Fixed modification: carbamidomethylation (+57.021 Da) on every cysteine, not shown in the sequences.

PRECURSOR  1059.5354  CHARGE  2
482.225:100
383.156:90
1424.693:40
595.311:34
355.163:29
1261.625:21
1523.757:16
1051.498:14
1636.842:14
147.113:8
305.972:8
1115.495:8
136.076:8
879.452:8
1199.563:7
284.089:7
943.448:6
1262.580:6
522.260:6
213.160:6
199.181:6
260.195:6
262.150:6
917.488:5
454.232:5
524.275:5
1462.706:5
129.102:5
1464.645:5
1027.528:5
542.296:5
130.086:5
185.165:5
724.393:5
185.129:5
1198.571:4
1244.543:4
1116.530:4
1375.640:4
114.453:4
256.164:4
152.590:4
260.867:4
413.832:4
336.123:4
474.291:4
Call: EN(-nh3)GVVLVYDQTDEAKDVIK (0.70)
Fragment assignments: {"129.102": "y1-18", "130.086": "y1-17", "136.076": "imm Y", "147.113": "y1", "185.165": "int VL-28", "213.160": "int VL", "256.164": "int GVV", "260.195": "y2", "284.089": "b3", "355.163": "a4", "383.156": "b4", "454.232": "a5", "474.291": "y4", "482.225": "b5", "595.311": "b6", "917.488": "y8", "1261.625": "y11", "1424.693": "y12", "1523.757": "y13", "1636.842": "y14"}

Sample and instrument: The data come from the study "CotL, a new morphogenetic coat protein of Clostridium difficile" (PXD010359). Source organism: Clostridioides difficile 630. Sample conditions: strain: 630; material: spores; extract: total spore proteins, urea 8 M. Proteolysis: trypsin. Fragment spectra were generated by HCD and measured on Q Exactive HF.